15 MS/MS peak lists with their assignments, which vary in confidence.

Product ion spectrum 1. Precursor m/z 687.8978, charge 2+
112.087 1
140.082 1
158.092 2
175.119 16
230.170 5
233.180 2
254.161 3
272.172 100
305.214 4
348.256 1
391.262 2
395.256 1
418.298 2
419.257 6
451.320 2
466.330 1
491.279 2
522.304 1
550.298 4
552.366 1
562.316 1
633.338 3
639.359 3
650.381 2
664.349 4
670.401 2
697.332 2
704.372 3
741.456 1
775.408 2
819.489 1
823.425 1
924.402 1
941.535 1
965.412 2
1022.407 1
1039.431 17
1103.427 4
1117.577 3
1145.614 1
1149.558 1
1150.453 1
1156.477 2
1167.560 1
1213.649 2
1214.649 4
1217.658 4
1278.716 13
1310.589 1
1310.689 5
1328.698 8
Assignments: 451.320 y1+ +K[+304.2071], 552.366 y2+ +T, 491.279 b2+ +[+304.2071]-AD, 562.316 b3+ +A, 823.425 b5+ +AW[+3.9949], 348.256 a1+, 305.214 tag ion
Likeliest peptide: [+304.2071]-ADAAW[+3.9949]TK[+304.2071]
Confidence: low

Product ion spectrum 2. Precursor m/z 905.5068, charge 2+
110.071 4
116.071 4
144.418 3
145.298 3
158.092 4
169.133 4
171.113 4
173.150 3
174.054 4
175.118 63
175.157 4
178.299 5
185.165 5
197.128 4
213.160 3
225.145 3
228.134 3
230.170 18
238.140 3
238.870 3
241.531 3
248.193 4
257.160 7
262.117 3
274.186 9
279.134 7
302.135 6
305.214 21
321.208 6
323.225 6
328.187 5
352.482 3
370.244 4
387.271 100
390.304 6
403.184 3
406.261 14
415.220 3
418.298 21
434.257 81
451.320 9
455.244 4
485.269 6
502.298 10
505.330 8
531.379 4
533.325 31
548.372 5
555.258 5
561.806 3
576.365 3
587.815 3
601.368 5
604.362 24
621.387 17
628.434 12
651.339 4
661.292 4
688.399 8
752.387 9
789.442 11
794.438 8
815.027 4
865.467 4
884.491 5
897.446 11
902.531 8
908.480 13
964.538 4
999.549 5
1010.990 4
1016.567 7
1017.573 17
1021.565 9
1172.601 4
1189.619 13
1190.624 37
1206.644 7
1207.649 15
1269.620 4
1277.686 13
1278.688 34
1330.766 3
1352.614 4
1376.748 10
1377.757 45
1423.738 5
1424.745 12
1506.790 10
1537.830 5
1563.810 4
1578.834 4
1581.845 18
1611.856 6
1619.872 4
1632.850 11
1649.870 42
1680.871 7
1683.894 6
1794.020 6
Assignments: 175.118 y1+ +R, 274.186 y2+ +V, 387.271 y3+ +L, 502.298 y4+ +D, 601.368 y5+ +V, 688.399 y6+ +S, 789.442 y7+ +T, 902.531 y8+ +L, 1016.567 y9+ +N, 1206.644 y10+ +W[+3.9949], 1277.686 y11+ +A, 1376.748 y12+ +V, 434.257 b1+ +[+304.2071]-E, 533.325 b2+ +V, 604.362 b3+ +A, 794.438 b4+ +W[+3.9949], 908.480 b5+ +N, 1021.565 b6+ +L, 1423.738 b10+, 158.092 y1-NH3+, 257.160 y2-NH3+, 370.244 y3-NH3+, 485.269 y4-NH3+, 999.549 y9-NH3+, 1189.619 y10-NH3+, 406.261 a1+, 505.330 a2+, 576.365 a3+, 171.113 internal VA, 185.165 internal LV-CO, 213.160 internal LV, 228.134 internal NL, 262.117 internal AW[+3.9949], 302.135 internal SVD, 328.187 internal VDL, 403.184 internal TSVD, 415.220 internal SVDL, 305.214 tag ion
Likeliest peptide: [+304.2071]-EVAW[+3.9949]NLTSVDLVR
Confidence: high
Share of listed intensity explained: 51%

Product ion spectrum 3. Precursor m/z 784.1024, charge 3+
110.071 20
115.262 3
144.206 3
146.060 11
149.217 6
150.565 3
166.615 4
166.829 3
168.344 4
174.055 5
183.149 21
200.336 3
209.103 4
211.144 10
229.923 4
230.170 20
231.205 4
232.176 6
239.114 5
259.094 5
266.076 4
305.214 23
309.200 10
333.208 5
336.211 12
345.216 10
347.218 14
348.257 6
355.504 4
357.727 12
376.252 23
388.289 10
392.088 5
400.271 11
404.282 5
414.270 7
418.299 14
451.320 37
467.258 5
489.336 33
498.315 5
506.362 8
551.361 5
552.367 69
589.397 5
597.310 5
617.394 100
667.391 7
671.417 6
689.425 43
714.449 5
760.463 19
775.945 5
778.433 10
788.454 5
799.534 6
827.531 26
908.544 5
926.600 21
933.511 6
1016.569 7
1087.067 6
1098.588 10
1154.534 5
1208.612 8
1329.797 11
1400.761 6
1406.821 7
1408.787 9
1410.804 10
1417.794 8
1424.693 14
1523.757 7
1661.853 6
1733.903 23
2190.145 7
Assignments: 451.320 y1+ +K[+304.2071], 552.367 y2+ +T, 689.425 y3+ +H, 345.216 y3++, 760.463 y4+ +A, 1208.612 y7+ +EEW[+3.9949], 1424.693 y9+ +SE, 1523.757 y10+ +V, 1733.903 y12+ +PI, 376.252 b1+ +[+304.2071]-A, 489.336 b2+ +L, 617.394 b3+ +Q, 714.449 b4+ +P, 827.531 b5+ +I, 926.600 b6+ +V, 1400.761 b10+, 671.417 y3-H2O+, 336.211 y3-H2O++, 933.511 y5-NH3+, 467.258 y5-NH3++, 348.257 a1+, 589.397 a3+, 799.534 a5+, 778.433 precursor-NH3+++, 183.149 internal PI-CO, 209.103 internal AH, 211.144 internal PI, 239.114 internal HT, 259.094 internal EE, 110.071 imm. H, 305.214 tag ion
Likeliest peptide: [+304.2071]-ALQPIVSEEEW[+3.9949]AHTK[+304.2071]
Confidence: high
Share of listed intensity explained: 65%

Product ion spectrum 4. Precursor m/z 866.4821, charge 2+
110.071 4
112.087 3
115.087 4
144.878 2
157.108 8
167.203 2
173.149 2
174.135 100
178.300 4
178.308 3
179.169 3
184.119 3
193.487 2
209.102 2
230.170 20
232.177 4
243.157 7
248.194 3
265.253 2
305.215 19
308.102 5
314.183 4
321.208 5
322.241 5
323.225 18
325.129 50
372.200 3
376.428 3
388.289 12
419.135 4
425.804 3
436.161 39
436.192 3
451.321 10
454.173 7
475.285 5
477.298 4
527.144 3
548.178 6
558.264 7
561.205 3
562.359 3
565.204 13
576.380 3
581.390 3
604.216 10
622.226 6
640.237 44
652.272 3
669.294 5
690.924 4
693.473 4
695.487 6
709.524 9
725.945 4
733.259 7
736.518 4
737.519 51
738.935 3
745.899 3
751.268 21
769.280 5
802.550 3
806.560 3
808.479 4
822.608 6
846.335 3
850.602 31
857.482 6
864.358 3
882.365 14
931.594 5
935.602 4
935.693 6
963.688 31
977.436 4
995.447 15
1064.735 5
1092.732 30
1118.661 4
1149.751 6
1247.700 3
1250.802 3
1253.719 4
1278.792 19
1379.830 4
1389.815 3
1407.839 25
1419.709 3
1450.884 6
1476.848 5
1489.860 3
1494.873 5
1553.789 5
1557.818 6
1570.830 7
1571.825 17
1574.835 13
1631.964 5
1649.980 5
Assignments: 737.519 b1+ +[+304.2071]-K[+304.2071], 850.602 b2+ +L, 963.688 b3+ +L, 1092.732 b4+ +E, 1149.751 b5+ +G, 1278.792 b6+ +E, 1407.839 b7+ +E, 157.108 y1-H2O+, 1389.815 b7-H2O+, 709.524 a1+, 822.608 a2+, 935.693 a3+, 1064.735 a4+, 1250.802 a6+, 112.087 imm. R-NH3, 305.215 tag ion
Likeliest peptide: [+304.2071]-K[+304.2071]LLEGEEC[+45.9877]R with an M+1 precursor
Confidence: low

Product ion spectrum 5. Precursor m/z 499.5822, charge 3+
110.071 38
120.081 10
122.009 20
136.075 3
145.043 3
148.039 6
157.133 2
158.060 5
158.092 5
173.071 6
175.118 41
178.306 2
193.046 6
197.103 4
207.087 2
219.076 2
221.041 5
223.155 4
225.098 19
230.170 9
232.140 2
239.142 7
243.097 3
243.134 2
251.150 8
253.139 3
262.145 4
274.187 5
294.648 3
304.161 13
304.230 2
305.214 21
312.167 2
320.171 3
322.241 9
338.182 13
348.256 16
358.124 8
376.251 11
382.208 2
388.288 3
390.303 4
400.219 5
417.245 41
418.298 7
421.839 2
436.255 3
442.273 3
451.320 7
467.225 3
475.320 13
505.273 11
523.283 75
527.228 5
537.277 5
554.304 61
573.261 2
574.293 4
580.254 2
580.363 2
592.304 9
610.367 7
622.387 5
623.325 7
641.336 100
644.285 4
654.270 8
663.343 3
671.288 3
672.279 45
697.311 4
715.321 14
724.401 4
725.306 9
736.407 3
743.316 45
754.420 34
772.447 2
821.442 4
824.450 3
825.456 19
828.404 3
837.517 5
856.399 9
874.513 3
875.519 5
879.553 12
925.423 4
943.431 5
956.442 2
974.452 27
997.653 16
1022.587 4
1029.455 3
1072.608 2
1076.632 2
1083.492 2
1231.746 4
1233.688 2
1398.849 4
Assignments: 175.118 y1+ +R, 304.161 y2+ +E, 417.245 y3+ +L, 554.304 y4+ +H, 641.336 y5+ +S, 754.420 y6+ +L, 825.456 y7+ +A, 974.452 y8+ +C[+45.9877], 523.283 b1+ +[+304.2071]-W[+31.9898], 672.279 b2+ +C[+45.9877], 743.316 b3+ +A, 856.399 b4+ +L, 943.431 b5+ +S, 158.092 y1-NH3+, 400.219 y3-NH3+, 537.277 y4-NH3+, 623.325 y5-H2O+, 312.167 y5-H2O++, 736.407 y6-H2O+, 956.442 y8-H2O+, 654.270 b2-H2O+, 725.306 b3-H2O+, 925.423 b5-H2O+, 644.285 a2+, 715.321 a3+, 828.404 a4+, 193.046 internal C[+45.9877]A-CO, 197.103 internal SH-CO, 207.087 internal SH-H2O, 221.041 internal C[+45.9877]A, 223.155 internal HL-CO, 225.098 internal SH, 243.134 internal LE, 251.150 internal HL, 320.171 internal LSH-H2O, 338.182 internal LSH, 467.225 internal SHLE, 110.071 imm. H, 305.214 tag ion
Likeliest peptide: [+304.2071]-W[+31.9898]C[+45.9877]ALSHLER
Confidence: low

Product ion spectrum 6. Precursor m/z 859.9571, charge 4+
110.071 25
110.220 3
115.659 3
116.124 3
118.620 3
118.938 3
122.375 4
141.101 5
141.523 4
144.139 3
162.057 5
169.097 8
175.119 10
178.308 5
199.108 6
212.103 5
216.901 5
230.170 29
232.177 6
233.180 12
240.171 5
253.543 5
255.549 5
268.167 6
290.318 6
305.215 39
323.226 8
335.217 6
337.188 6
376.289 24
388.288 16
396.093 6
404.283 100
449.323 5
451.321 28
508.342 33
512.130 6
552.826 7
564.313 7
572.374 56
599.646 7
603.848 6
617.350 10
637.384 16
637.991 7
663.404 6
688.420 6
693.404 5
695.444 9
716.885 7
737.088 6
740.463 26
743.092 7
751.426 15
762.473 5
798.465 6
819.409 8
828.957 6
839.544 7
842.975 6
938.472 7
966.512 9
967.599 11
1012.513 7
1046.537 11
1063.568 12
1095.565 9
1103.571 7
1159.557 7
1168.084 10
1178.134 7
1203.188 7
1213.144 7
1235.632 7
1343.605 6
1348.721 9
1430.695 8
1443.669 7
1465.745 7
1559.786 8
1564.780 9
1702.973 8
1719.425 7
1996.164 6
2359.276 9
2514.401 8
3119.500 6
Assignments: 451.321 y1+ +K[+304.2071], 508.342 y2+ +G, 637.384 y3+ +E, 751.426 y4+ +N, 966.512 y6+ +NT, 1063.568 y7+ +P, 404.283 b1+ +[+304.2071]-V, 572.374 b3+ +PA, 740.463 b5+ +PA, 967.599 b7+ +VQ, 552.826 b8++ +H, 617.350 b9++ +E, 1348.721 b10+ +D, 1046.537 y7-NH3+, 376.289 a1+, 141.101 internal PA-CO, 169.097 internal PA, 212.103 internal PN, 268.167 internal PAV, 337.188 internal PAPA, 564.313 internal PAPAVQ, 663.404 internal K[+304.2071]TE, 762.473 internal DTIK[+304.2071], 110.071 imm. H, 305.215 tag ion
Likeliest peptide: [+304.2071]-VPAPAVQHEDTIK[+304.2071]TEC[+45.9877]PNTNEGK[+304.2071]
Confidence: high

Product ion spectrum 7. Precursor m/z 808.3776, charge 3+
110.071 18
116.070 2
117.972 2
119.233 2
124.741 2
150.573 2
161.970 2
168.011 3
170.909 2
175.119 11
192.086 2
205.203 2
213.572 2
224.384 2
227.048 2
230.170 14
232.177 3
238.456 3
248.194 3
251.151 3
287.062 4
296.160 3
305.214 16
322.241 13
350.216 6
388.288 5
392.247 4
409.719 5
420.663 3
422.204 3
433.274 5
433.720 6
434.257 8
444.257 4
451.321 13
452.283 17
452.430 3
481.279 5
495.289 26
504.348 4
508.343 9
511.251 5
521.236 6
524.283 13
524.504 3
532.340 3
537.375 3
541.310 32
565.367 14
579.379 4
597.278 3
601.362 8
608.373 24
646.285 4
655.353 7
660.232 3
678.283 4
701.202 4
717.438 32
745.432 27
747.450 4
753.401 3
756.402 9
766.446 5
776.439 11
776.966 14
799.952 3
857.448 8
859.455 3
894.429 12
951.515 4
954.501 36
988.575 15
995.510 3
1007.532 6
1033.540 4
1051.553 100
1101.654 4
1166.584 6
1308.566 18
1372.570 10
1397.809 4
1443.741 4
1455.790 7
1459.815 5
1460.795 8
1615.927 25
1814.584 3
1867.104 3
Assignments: 175.119 y1+ +R, 444.257 y4+ +PTA, 541.310 y5+ +P, 655.353 y6+ +N, 756.402 y7+ +T, 857.448 y8+ +T, 954.501 y9+ +P, 1051.553 y10+ +P, 1166.584 y11+ +D, 495.289 b1+ +[+304.2071]-W[+3.9949], 608.373 b2+ +L, 745.432 b3+ +H, 894.429 b4+ +C[+45.9877], 521.236 b5++ +M[+15.9949], 1372.570 b8+ +TDD, 524.283 y5-NH3+, 1033.540 y10-H2O+, 1308.566 b8-CH4SO+, 717.438 a3+, 251.151 internal LH, 287.062 internal HC[+45.9877], 296.160 internal PPT, 511.251 internal PPTTN, 110.071 imm. H, 305.214 tag ion
Likeliest peptide: [+304.2071]-W[+3.9949]LHC[+45.9877]M[+15.9949]TDDPPTTNPPTAR
Confidence: low

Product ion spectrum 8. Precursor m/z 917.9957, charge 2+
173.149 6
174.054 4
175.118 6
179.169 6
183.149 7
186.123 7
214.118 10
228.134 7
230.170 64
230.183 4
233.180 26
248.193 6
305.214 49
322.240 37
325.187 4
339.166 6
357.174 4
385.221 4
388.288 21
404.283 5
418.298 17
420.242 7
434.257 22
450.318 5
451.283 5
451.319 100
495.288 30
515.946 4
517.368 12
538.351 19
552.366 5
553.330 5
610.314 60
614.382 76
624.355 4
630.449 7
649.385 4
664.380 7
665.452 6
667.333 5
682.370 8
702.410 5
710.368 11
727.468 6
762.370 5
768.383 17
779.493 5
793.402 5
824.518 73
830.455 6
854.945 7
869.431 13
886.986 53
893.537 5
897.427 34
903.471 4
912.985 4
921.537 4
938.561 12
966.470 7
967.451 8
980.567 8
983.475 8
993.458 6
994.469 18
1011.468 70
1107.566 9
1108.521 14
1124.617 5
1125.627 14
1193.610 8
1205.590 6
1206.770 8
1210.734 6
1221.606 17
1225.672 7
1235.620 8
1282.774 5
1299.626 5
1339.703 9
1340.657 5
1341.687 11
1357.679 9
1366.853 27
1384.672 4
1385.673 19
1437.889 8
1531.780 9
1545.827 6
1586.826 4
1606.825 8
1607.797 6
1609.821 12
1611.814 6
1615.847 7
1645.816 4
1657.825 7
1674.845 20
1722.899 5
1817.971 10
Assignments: 451.319 y1+ +K[+304.2071], 614.382 y2+ +Y, 727.468 y3+ +I, 824.518 y4+ +P, 938.561 y5+ +N, 1124.617 y7+ +GE, 1225.672 y8+ +T, 495.288 b1+ +[+304.2071]-W[+3.9949], 610.314 b2+ +D, 768.383 b4+ +TG, 897.427 b5+ +E, 1011.468 b6+ +N, 1108.521 b7+ +P, 1221.606 b8+ +I, 1384.672 b9+ +Y, 921.537 y5-NH3+, 993.458 b6-H2O+, 869.431 a5+, 983.475 a6+, 1193.610 a8+, 325.187 internal NPI, 305.214 tag ion
Likeliest peptide: [+304.2071]-W[+3.9949]DTGENPIYK[+304.2071]
Confidence: high
Share of listed intensity explained: 44%

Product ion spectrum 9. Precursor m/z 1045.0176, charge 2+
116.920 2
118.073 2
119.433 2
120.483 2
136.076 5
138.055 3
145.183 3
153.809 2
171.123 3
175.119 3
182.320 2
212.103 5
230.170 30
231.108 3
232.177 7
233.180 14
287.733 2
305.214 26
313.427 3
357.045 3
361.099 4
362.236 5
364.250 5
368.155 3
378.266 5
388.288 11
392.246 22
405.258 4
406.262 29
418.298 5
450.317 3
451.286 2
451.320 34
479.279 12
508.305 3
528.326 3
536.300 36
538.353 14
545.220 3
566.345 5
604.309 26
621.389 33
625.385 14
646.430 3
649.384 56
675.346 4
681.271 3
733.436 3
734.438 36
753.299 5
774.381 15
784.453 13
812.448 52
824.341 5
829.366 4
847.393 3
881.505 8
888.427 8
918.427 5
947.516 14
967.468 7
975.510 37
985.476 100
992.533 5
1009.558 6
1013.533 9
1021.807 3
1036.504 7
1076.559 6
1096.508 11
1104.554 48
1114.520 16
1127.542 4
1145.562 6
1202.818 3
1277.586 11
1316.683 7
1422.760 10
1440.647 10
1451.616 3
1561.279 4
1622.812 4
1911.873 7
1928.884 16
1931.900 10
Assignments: 451.320 y1+ +K[+304.2071], 538.353 y2+ +S, 625.385 y3+ +S, 774.381 y4+ +C[+45.9877], 888.427 y5+ +N, 985.476 y6+ +P, 1114.520 y7+ +E, 1277.586 y8+ +Y, 1440.647 y9+ +Y, 392.246 b1+ +[+304.2071]-S, 479.279 b2+ +S, 536.300 b3+ +G, 649.384 b4+ +I, 812.448 b5+ +Y, 975.510 b6+ +Y, 1104.554 b7+ +E, 967.468 y6-H2O+, 1096.508 y7-H2O+, 364.250 a1+, 451.286 a2+, 508.305 a3+, 621.389 a4+, 784.453 a5+, 947.516 a6+, 1076.559 a7+, 1036.504 precursor-NH3++, 212.103 internal PN, 361.099 internal PNC[+45.9877], 136.076 imm. Y, 305.214 tag ion
Likeliest peptide: [+304.2071]-SSGIYYEPNC[+45.9877]SSK[+304.2071]
Confidence: high

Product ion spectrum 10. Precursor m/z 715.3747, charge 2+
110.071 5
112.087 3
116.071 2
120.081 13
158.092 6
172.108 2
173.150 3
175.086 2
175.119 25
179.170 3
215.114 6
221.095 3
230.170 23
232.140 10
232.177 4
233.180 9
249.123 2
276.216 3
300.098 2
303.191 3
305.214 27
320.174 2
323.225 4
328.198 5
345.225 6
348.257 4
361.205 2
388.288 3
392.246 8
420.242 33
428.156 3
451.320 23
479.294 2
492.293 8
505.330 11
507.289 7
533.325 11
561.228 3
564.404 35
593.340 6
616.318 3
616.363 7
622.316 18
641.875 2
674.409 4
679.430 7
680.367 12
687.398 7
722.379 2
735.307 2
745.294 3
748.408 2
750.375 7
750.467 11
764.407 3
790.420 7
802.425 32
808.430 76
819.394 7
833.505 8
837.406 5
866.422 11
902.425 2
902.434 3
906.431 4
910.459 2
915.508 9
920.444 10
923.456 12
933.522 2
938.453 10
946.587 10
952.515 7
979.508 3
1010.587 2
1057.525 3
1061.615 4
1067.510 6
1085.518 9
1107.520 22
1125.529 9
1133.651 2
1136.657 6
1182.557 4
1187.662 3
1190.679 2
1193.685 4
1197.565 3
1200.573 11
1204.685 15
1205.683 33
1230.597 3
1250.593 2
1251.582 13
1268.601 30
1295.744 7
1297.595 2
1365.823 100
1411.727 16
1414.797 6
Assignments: 175.119 y1+ +R, 232.140 y2+ +G, 345.225 y3+ +I, 492.293 y4+ +F, 593.340 y5+ +T, 680.367 y6+ +S, 808.430 y7+ +Q, 923.456 y8+ +D, 507.289 b1+ +[+304.2071]-W[+15.9949], 622.316 b2+ +D, 750.375 b3+ +Q, 837.406 b4+ +S, 938.453 b5+ +T, 1085.518 b6+ +F, 158.092 y1-NH3+, 215.114 y2-NH3+, 328.198 y3-NH3+, 790.420 y7-H2O+, 906.431 y8-NH3+, 819.394 b4-H2O+, 920.444 b5-H2O+, 1067.510 b6-H2O+, 479.294 a1+, 722.379 a3+, 910.459 a5+, 1057.525 a6+, 112.087 imm. R-NH3, 120.081 imm. F, 305.214 tag ion
Likeliest peptide: [+304.2071]-W[+15.9949]DQSTFIGR
Confidence: moderate
Could also be: [+304.2071]-W[+15.9949]DQSTFLGR (very low)
I/L variants: identical fragment masses.

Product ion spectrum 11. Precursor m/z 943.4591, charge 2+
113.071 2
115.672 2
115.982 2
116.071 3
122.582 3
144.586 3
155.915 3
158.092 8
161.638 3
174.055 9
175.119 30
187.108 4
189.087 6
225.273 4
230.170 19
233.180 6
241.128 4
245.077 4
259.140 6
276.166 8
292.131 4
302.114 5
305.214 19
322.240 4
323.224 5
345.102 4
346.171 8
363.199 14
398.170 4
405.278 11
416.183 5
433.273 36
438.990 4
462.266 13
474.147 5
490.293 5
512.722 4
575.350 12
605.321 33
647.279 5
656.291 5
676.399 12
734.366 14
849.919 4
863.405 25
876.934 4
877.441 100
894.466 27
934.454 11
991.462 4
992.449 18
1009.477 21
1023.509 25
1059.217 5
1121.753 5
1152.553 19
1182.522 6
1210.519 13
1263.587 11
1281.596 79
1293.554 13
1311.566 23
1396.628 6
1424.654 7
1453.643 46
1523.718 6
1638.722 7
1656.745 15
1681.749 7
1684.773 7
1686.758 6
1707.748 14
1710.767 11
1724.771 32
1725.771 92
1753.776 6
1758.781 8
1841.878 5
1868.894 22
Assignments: 175.119 y1+ +R, 276.166 y2+ +T, 363.199 y3+ +S, 462.266 y4+ +V, 575.350 y5+ +I, 676.399 y6+ +T, 894.466 y7+ +W[+31.9898], 1023.509 y8+ +E, 1152.553 y9+ +E, 1281.596 y10+ +E, 1396.628 y11+ +D, 1453.643 y12+ +G, 433.273 b1+ +[+304.2071]-Q, 490.293 b2+ +G, 605.321 b3+ +D, 734.366 b4+ +E, 863.405 b5+ +E, 992.449 b6+ +E, 1210.519 b7+ +W[+31.9898], 1311.566 b8+ +T, 1424.654 b9+ +I, 1523.718 b10+ +V, 158.092 y1-NH3+, 259.140 y2-NH3+, 346.171 y3-NH3+, 877.441 y7-NH3+, 1263.587 y10-H2O+, 1293.554 b8-H2O+, 405.278 a1+, 1182.522 a7+, 934.454 precursor-H2O++, 187.108 internal VS, 189.087 internal ST, 245.077 internal DE, 305.214 tag ion
Likeliest peptide: [+304.2071]-QGDEEEW[+31.9898]TIVSTR
Confidence: high
Share of listed intensity explained: 63%

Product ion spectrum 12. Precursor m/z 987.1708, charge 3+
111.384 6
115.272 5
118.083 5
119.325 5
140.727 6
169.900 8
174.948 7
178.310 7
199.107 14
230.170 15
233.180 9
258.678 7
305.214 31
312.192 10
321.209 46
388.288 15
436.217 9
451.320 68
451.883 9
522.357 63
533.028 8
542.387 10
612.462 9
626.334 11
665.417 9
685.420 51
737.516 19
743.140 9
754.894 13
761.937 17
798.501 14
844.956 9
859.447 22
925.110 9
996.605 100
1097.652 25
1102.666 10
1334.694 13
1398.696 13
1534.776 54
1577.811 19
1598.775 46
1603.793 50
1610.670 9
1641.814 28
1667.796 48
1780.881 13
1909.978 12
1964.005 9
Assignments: 451.320 y1+ +K[+304.2071], 522.357 y2+ +A, 685.420 y3+ +Y, 798.501 y4+ +I, 996.605 y6+ +PT, 1097.652 y7+ +T, 737.516 b1+ +[+304.2071]-K[+304.2071], 1102.666 b4+ +HNN, 626.334 b5++ +C[+45.9877], 1398.696 b6+ +M[+15.9949], 1598.775 b8+ +AE, 1334.694 b6-CH4SO+, 1534.776 b8-CH4SO+, 199.107 internal TP, 312.192 internal LTP, 305.214 tag ion
Likeliest peptide: [+304.2071]-K[+304.2071]HNNC[+45.9877]M[+15.9949]AEC[+45.9877]LTPTIYAK[+304.2071] with an M+2 precursor
Confidence: high

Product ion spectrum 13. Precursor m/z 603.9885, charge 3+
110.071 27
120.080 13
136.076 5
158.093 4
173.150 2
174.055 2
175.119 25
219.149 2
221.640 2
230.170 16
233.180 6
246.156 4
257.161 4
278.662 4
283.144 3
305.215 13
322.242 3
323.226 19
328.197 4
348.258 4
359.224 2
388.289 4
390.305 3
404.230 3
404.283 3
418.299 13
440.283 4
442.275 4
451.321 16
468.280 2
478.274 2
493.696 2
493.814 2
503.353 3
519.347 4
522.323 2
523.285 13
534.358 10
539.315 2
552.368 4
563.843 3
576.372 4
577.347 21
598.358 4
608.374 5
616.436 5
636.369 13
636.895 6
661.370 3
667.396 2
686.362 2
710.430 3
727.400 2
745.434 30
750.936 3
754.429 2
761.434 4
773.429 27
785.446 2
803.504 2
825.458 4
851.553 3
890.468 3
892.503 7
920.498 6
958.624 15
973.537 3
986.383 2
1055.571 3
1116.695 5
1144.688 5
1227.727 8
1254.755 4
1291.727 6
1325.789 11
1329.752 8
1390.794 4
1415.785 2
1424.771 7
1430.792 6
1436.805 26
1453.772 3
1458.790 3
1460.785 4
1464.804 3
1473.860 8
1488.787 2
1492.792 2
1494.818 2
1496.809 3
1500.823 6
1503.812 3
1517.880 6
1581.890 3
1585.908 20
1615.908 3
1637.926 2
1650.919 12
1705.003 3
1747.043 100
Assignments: 451.321 y1+ +K[+304.2071], 598.358 y2+ +M[+15.9949], 727.400 y3+ +E, 890.468 y4+ +Y, 523.285 b1+ +[+304.2071]-W[+31.9898], 636.369 b2+ +L, 773.429 b3+ +H, 920.498 b4+ +F, 534.358 y2-CH4SO+, 973.537 y5-CH4SO+, 608.374 a2+, 745.434 a3+, 892.503 a4+, 110.071 imm. H, 120.080 imm. F, 136.076 imm. Y, 305.215 tag ion
Likeliest peptide: [+304.2071]-W[+31.9898]LHFYEM[+15.9949]K[+304.2071]
Confidence: moderate

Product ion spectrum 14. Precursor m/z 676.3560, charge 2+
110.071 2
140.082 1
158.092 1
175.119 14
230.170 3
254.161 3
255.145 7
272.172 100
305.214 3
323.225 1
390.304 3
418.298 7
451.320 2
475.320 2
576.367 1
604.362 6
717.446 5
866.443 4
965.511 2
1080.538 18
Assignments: 175.119 y1+ +R, 272.172 y2+ +P, 418.298 b1+ +[+304.2071]-L, 475.320 b2+ +G, 604.362 b3+ +E, 717.446 b4+ +L, 866.443 b5+ +C[+45.9877], 965.511 b6+ +V, 1080.538 b7+ +D, 158.092 y1-NH3+, 254.161 y2-H2O+, 255.145 y2-NH3+, 390.304 a1+, 576.367 a3+, 305.214 tag ion
Likeliest peptide: [+304.2071]-LGELC[+45.9877]VDPR
Confidence: high

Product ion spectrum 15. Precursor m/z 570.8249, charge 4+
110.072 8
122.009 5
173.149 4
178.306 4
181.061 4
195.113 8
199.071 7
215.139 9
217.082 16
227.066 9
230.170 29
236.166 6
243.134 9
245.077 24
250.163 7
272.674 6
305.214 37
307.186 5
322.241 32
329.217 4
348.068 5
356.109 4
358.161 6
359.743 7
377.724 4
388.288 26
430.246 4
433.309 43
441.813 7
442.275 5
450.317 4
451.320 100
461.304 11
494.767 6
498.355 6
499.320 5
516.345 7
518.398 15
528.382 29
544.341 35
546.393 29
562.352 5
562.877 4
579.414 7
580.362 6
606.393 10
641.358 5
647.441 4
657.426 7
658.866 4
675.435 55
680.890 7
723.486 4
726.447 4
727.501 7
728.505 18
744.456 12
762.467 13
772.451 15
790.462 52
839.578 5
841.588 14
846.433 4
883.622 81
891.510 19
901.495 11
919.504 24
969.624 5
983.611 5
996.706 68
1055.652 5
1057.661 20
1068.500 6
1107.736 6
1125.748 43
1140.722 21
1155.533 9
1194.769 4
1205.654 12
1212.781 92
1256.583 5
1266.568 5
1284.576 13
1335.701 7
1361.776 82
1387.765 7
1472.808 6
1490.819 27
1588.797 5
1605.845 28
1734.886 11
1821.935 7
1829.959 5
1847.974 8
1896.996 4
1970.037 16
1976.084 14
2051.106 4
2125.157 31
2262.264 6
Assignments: 451.320 y1+ +K[+304.2071], 883.622 y2+ +K[+304.2071], 996.706 y3+ +L, 1125.748 y4+ +E, 1212.781 y5+ +S, 1361.776 y6+ +C[+45.9877], 1490.819 y7+ +E, 1605.845 y8+ +D, 1734.886 y9+ +E, 1847.974 y10+ +L, 433.309 b1+ +[+304.2071]-K, 546.393 b2+ +L, 675.435 b3+ +E, 790.462 b4+ +D, 919.504 b5+ +E, 1068.500 b6+ +C[+45.9877], 1155.533 b7+ +S, 1284.576 b8+ +E, 1829.959 b10+ +LK[+304.2071], 1107.736 y4-H2O+, 1194.769 y5-H2O+, 1472.808 y7-H2O+, 528.382 b2-H2O+, 657.426 b3-H2O+, 329.217 b3-H2O++, 772.451 b4-H2O+, 901.495 b5-H2O+, 1266.568 b8-H2O+, 518.398 a2+, 647.441 a3+, 762.467 a4+, 891.510 a5+, 1256.583 a8+, 199.071 internal SE-H2O, 215.139 internal LE-CO, 217.082 internal SE, 227.066 internal ED-H2O, 243.134 internal LE, 245.077 internal ED, 358.161 internal LED, 305.214 tag ion
Likeliest peptide: [+304.2071]-KLEDEC[+45.9877]SELK[+304.2071]K[+304.2071]
Confidence: high

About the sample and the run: Sample source (organism): Mus musculus. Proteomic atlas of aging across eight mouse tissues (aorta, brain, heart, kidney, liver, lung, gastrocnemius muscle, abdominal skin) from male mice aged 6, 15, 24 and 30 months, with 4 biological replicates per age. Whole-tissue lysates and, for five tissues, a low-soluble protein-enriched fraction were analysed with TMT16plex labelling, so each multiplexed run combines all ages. Peptides were generated by digestion with trypsin. Source instrument: Orbitrap Fusion Lumos.